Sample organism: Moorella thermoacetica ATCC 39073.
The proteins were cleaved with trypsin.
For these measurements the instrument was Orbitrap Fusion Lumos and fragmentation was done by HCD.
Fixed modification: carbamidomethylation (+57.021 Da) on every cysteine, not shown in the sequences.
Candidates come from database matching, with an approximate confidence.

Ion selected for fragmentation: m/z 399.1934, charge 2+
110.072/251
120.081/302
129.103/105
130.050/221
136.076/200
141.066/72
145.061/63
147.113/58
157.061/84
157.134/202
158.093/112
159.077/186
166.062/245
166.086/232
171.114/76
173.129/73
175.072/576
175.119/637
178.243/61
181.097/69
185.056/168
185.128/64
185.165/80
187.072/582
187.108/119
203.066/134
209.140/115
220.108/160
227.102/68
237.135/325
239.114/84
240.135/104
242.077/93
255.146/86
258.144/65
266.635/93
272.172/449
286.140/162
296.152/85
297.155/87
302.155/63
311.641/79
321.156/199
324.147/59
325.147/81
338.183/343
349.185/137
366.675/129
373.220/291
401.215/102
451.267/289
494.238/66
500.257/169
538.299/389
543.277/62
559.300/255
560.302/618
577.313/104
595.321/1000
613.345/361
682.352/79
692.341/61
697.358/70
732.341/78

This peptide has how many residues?
7 residues in total.

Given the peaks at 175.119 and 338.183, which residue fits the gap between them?
The distance between the peaks is 163.064, which fits the residue mass of tyrosine (Y), 163.063.

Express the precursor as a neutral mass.
A neutral mass of 796.372 Da follows from (m/z − 1.00728) × 2.

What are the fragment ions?
175.119  y(1) +R
338.183  y(2) +Y
451.267  y(3) +L
538.299  y(4) +S
595.321  y(5) +G
682.352  y(6) +S
203.066  b(2) +DS
158.093  y(1)-NH3
321.156  y(2)-NH3
577.313  y(5)-H2O
185.056  b(2)-H2O
242.077  b(3)-H2O
175.072  a(2)
240.135  int. GSL-H2O
258.144  int. GSL
136.076  imm(Y)

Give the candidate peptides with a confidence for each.
DSGSLYR 99%

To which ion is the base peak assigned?
The ion observed at m/z 595.321 is y(5). It represents the last 5 residues (GSLYR), charge 1+.

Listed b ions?
b2.